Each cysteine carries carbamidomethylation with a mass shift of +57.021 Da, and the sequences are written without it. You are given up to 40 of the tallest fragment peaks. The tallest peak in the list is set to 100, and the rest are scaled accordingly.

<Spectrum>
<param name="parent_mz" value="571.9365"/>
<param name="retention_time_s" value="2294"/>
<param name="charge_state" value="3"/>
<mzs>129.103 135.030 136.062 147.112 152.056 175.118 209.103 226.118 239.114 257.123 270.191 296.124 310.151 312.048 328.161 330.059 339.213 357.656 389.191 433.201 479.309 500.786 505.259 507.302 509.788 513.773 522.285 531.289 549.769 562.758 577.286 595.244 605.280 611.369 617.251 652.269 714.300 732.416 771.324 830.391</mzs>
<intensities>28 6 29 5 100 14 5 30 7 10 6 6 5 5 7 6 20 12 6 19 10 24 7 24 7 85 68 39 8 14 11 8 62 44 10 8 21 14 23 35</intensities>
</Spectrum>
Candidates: {"RLS[Phospho]PAPQLGPSSDAHT": "99%"}
Molecular formula: C69H113N22O27P; Monoisotopic mass: 1712.7883 Da; Cleavages seen: 8 of 15; Precursor neutral mass: 1712.788 Da; Order not fixed by the main ion series: R1-L2, S3-A5, P6-Q7, S11-D13, H15-T16
Fragment assignments: b5 = 605.280; b7 = 830.391; b5-H3PO4 = 507.302; y8 = 771.324; y7 = 714.300; b3-H3PO4 = 339.213; b7-H3PO4 = 732.416; y7++ = 357.656; a5 = 577.286; y2 = 257.123; y6 = 617.251; PSSDAH internal = 595.244; y2-H2O = 239.114; y3 = 328.161; b2 = 270.191; y3-H2O = 310.151

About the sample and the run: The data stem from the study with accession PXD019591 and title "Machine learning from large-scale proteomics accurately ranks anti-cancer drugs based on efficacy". Source organism: Homo sapiens. Recorded for this sample: material: cancer cell line. The digest was prepared with trypsin. Data were collected on Q Exactive Plus.